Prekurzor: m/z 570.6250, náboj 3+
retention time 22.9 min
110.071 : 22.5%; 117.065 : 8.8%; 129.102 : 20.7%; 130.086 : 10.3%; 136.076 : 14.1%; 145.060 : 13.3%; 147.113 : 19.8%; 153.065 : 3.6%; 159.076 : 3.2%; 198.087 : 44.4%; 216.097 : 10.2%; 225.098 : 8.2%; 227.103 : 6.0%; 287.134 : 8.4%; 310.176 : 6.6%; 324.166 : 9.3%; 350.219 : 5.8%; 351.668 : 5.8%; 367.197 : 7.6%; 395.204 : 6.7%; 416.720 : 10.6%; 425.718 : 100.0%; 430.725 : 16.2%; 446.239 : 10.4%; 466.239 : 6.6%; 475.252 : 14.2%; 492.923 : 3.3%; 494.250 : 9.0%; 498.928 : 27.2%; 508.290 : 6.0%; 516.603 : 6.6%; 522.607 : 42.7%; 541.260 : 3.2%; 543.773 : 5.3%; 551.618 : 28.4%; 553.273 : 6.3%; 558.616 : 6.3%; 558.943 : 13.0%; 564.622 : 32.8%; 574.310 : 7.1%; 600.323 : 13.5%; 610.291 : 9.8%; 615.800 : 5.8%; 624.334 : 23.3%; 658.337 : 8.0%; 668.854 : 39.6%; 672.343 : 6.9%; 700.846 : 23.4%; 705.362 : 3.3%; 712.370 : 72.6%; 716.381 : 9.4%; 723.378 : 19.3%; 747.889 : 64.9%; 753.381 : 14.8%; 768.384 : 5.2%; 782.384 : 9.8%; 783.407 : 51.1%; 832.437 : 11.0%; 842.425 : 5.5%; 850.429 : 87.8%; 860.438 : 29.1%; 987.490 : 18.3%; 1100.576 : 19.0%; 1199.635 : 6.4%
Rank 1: GSAASHVLHPESGLGYK
Probability correct: 99%
Modifications: none; Chemical formula: C75H116N22O24; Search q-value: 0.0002; Observed mass: 1708.853 Da; Peptide ends: one end was not made by the enzyme
Assigned peaks: [(110.071, "immonium H"), (117.065, "a2"), (129.102, "y1-H2O"), (130.086, "y1-NH3"), (136.076, "immonium Y"), (145.060, "b2"), (147.113, "y1"), (159.076, "int. SA"), (198.087, "b3-H2O"), (216.097, "b3"), (225.098, "int. SH"), (227.103, "int. PE"), (287.134, "b4"), (310.176, "y2"), (324.166, "int. SHV"), (350.219, "int. HVL"), (367.197, "y3"), (395.204, "int. ASHV"), (425.718, "y8++"), (430.725, "b9++"), (494.250, "y9++"), (498.928, "y14+++"), (522.607, "y15+++"), (541.260, "int. PESGLG"), (543.773, "b11++"), (551.618, "y16+++"), (564.622, "prec-H2O+++"), (600.323, "y11++"), (610.291, "b7"), (615.800, "b13++"), (624.334, "y6"), (668.854, "y12++"), (672.343, "b14++"), (700.846, "b15++"), (705.362, "b8-H2O"), (712.370, "y13++"), (723.378, "b8"), (747.889, "y14++"), (753.381, "y7"), (782.384, "b16++"), (783.407, "y15++"), (832.437, "a9"), (842.425, "b9-H2O"), (850.429, "y8"), (860.438, "b9"), (987.490, "y9"), (1100.576, "y10"), (1199.635, "y11")]

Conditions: Sample details: run type: standard; material: synthetic tryptic peptide pool. MS2 spectra: HCD, acquired on Orbitrap Fusion ETD. The peptides are synthetic standards.